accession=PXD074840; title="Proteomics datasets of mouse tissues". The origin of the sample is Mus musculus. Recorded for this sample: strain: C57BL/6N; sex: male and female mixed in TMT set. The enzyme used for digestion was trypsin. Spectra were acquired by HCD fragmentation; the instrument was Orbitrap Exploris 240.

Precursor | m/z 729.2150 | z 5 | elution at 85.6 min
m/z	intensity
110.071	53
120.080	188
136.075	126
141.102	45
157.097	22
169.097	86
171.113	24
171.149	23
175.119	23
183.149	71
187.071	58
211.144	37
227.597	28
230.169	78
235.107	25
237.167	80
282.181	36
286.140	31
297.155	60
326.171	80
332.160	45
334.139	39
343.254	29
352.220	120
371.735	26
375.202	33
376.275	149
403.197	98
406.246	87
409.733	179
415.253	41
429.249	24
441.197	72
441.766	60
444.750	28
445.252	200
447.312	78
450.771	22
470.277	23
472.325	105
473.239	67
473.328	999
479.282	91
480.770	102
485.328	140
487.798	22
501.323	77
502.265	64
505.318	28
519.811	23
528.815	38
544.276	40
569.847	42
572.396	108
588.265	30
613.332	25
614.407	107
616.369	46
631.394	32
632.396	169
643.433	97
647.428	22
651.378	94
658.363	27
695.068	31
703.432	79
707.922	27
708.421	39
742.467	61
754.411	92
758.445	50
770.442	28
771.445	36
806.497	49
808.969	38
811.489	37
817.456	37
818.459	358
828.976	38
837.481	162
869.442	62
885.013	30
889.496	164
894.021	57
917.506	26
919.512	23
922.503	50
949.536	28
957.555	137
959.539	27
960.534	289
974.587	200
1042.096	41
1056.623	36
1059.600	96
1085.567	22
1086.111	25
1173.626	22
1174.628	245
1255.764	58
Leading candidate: [+229.1629]-ISALQSAGVVVSMSPAQLGTTIYK[+229.1629]EFEK[+229.1629] [0.99]
Modified residues: a TMT 6/10/11-plex tag on the N-terminus, a TMT 6/10/11-plex tag on K24 and a TMT 6/10/11-plex tag on K28
Mass error: +0.8 ppm
Cleavages seen: 16 of 27
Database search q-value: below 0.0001
Measured neutral mass: 3641.039 Da
Order not fixed by the main ion series: S2-A3, S6-G8, V10-S14, P15-Q17, K24-F26
Annotated peaks: 120.080 imm(F) | 136.075 imm(Y) | 230.169 whole tag | 297.155 PAQ internal | 343.254 b1 | 376.275 y1 | 473.328 a3 | 501.323 b3 | 505.318 y2 | 569.847 y5(2+) | 614.407 b4 | 651.378 y6(2+) | 695.068 y14(3+) | 707.922 y7(2+) | 708.421 y7(2+) M+1 | 742.467 b5 | 758.445 y8(2+) | 808.969 y9(2+) | 811.489 b6-H2O | 837.481 y10(2+) | 885.013 y11-H2O(2+) | 894.021 y11(2+) | 949.536 y12-NH3(2+) | 957.555 b8 | 1042.096 y14(2+) | 1056.623 b9